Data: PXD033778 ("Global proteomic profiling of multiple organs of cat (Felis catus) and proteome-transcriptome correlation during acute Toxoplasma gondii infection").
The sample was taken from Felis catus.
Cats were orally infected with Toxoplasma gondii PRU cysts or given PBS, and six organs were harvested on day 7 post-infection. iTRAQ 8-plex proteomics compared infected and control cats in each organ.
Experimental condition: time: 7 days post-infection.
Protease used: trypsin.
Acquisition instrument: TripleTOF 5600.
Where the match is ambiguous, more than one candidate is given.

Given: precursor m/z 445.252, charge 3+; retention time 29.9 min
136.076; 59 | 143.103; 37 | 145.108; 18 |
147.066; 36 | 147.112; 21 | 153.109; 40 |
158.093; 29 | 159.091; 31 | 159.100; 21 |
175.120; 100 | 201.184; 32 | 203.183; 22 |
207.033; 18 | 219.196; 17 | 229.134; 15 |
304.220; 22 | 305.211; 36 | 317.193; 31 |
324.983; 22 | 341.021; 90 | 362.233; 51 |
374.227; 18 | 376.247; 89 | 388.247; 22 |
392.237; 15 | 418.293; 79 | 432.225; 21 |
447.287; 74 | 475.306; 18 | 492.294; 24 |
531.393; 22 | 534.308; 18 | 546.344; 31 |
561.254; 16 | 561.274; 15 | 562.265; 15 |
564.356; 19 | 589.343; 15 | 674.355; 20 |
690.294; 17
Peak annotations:
ion	m/z
y1	175.120
y3	317.193
y3^2	159.100
y4	432.225
y5	561.254
y6	690.294
b1	418.293
y1-NH3	158.093
y2-NH3	229.134
whole tag	305.211
Top candidate: [iTRAQ8plex]-LLLEEDAAR
How sure: 90%
Theoretical neutral mass: 1332.7556 Da
Matched intensity: 28%
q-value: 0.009
Taxon: Felis catus
Residues whose order the peaks leave open: none